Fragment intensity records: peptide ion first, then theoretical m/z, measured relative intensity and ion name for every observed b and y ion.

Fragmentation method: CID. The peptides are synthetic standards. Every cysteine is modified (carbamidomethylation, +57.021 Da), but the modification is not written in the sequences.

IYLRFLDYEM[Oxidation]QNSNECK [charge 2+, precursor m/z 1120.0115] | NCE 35
BEGIN PEAKS
390.2387   1 [b3]
436.1860   1 [y3]
546.3398   5 [b4]
550.2290   2 [y4]
578.2239   1 [y9^2]
607.3162   1 [b9^2]
637.2610   5 [y5]
659.7556   1 [y10^2]
693.4083   3 [b5]
717.2690   1 [y11^2]
751.3040   5 [y6]
773.8110   1 [y12^2]
806.4923   11 [b6]
845.4007   3 [b13^2]
847.3453   1 [y13^2]
879.3625   3 [y7]
902.4222   2 [b14^2]
921.5193   100 [b7]
925.3958   3 [y14^2]
966.9435   2 [b15^2]
981.9379   6 [y15^2]
1026.3979   11 [y8]
1046.9587   4 [b16^2]
1063.4695   5 [y16^2]
1084.5826   19 [b8]
1155.4406   4 [y9]
1213.6252   24 [b9]
1318.5038   52 [y10]
1360.6606   6 [b10]
1433.5308   7 [y11]
1488.7191   7 [b11]
1546.6149   1 [y12]
1602.7621   7 [b12]
1689.7941   3 [b13]
1693.6832   4 [y13]
1803.8370   4 [b14]
1849.7843   1 [y14]
1932.8796   13 [b15]
END PEAKS

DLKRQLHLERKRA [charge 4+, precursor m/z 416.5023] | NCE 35
BEGIN PEAKS
123.5817   1 [y2^2]
171.7763   1 [b4^3]
177.4556   1 [y4^3]
179.1103   1 [b3^2]
187.6292   1 [y3^2]
214.4625   1 [b5^3]
220.4698   1 [y5^3]
229.1183   2 [b2]
246.1561   1 [y2]
252.1572   1 [b6^3]
257.1608   1 [b4^2]
258.1645   1 [y6^3]
265.6797   5 [y4^2]
297.8435   1 [b7^3]
303.8508   3 [y7^3]
321.1901   1 [b5^2]
330.2010   1 [y5^2]
335.5382   1 [b8^3]
341.5454   1 [y8^3]
357.2133   1 [b3]
377.7321   2 [b6^2]
378.5524   2 [b9^3]
430.5861   4 [b10^3]
436.2654   17 [y10^3]
446.2616   2 [b7^2]
455.2725   25 [y7^2]
473.2844   17 [b11^3]
478.9637   100 [y11^3]
502.8036   2 [b8^2]
511.8145   4 [y8^2]
513.3143   1 [b4]
516.6583   10 [y12^3]
530.3521   1 [y4]
567.3250   3 [b9^2]
575.8438   4 [y9^2]
641.3729   1 [b5]
645.3755   1 [b10^2]
653.8943   1 [y10^2]
659.3947   1 [y5]
709.4230   1 [b11^2]
754.4570   1 [b6]
772.4788   1 [y6]
774.4839   1 [y12^2]
891.5159   1 [b7]
END PEAKS

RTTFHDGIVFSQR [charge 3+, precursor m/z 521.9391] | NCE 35
BEGIN PEAKS
175.1190   3 [y1]
180.1055   1 [b3^2]
195.6084   1 [y3^2]
258.1561   1 [b2]
269.1426   1 [y4^2]
303.1775   3 [y2]
318.6768   1 [y5^2]
322.1692   18 [b5^2]
359.2037   1 [b3]
375.2189   1 [y6^2]
390.2096   19 [y3]
403.7296   1 [y7^2]
408.1934   65 [b7^2]
461.2431   2 [y8^2]
464.7354   70 [b8^2]
506.2722   32 [b4]
514.2696   42 [b9^2]
529.7725   1 [y9^2]
537.2780   70 [y4]
587.8038   5 [b10^2]
603.3067   1 [y10^2]
631.3198   3 [b11^2]
636.3464   100 [y5]
643.3311   9 [b5]
653.8306   1 [y11^2]
695.3491   3 [b12^2]
704.3544   3 [y12^2]
749.4304   11 [y6]
758.3580   2 [b6]
806.4519   23 [y7]
815.3795   5 [b7]
921.4789   17 [y8]
928.4636   4 [b8]
1027.5320   1 [b9]
1058.5377   1 [y9]
1261.6324   1 [b11]
END PEAKS